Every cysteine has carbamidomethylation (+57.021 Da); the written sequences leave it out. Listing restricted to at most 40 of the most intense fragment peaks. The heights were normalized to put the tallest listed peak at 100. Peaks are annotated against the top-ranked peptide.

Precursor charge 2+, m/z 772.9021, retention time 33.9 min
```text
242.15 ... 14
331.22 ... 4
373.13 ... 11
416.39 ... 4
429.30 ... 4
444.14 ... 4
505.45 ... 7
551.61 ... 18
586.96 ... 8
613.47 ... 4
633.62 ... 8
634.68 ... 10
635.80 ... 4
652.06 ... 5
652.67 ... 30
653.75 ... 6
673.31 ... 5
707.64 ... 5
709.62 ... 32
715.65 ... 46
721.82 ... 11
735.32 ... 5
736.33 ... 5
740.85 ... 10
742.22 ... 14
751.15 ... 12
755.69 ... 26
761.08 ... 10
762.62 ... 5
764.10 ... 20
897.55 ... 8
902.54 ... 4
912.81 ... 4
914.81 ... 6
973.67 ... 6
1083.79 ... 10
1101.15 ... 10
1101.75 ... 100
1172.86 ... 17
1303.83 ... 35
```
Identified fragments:
  242.15 b2
  373.13 b3 or y7-18^2
  416.39 a4
  444.14 b4
  505.45 y5
  551.61 y10^2
  586.96 y11^2
  633.62 y6
  652.67 y12^2
  707.64 y13-18^2
  762.62 y7
  764.10 prec-18^2
  912.81 b8
  1083.79 y10-18
  1101.75 y10
  1172.86 y11
  1303.83 y12
Candidate peptides: {"LQMAPELEKETGAK": "near certain, 99%"}
Modifications: none | Theoretical neutral mass: 1543.7916 Da | Precursor error: -1.3 ppm | Bonds covered: 6 of 13 | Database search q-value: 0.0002 | Measured neutral mass: 1543.790 Da

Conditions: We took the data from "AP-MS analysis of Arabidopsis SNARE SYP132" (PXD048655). The sample was prepared from Arabidopsis thaliana. Digestion of the proteins employed trypsin. The measurements used LTQ Orbitrap Elite as the mass spectrometer and CID for fragmentation. Fragment tolerance: 0.5 m/z.